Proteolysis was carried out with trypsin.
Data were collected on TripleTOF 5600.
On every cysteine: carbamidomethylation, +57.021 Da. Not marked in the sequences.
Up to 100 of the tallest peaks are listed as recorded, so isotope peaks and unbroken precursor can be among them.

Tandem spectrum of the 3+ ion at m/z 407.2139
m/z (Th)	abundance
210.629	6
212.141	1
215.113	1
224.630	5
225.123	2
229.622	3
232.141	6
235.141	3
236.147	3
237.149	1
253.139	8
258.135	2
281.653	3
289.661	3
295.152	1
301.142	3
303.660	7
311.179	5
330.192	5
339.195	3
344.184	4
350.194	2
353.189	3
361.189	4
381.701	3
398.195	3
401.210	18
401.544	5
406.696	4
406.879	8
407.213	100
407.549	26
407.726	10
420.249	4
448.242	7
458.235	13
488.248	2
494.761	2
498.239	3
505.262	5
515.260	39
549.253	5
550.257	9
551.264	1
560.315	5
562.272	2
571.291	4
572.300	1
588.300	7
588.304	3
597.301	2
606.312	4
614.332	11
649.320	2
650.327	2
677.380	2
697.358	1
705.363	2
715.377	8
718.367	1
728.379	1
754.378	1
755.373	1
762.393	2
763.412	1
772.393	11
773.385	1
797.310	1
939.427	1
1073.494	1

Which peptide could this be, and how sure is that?
RGPHGTVGPEGR
Assignment confidence: high, 99%
Not ruled out: none

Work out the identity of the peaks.
215.113,y2-NH3
229.622,y4(2+)
232.141,y2
253.139,b5(2+)
258.135,y5(2+)
295.152,b6-NH3(2+)
303.660,b6(2+)
311.179,b3
344.184,b7-H2O(2+)
353.189,b7(2+)
361.189,y3
381.701,b8(2+)
401.210,p-H2O(3+)
401.544,p-H2O(3+) isotope
407.213,p(3+)
407.549,p(3+) isotope
420.249,a4
448.242,b4
458.235,y4
494.761,b10(2+)
498.239,y5-NH3
505.262,b5
515.260,y5
588.300,b6-H2O
597.301,y6-NH3
606.312,b6
614.332,y6
697.358,y7-H2O
715.377,y7
754.378,y8-H2O
755.373,y8-NH3
762.393,b8
772.393,y8

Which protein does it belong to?
Procollagen, type V, alpha 1 (LOC110509310, A0A8K9VDS2), residues 1556 to 1567 (other genes whose proteins hold it: 1).

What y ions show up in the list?
y2, y3, y4, y5, y6, y7 and y8.

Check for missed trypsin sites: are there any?
1 left uncut: after R1.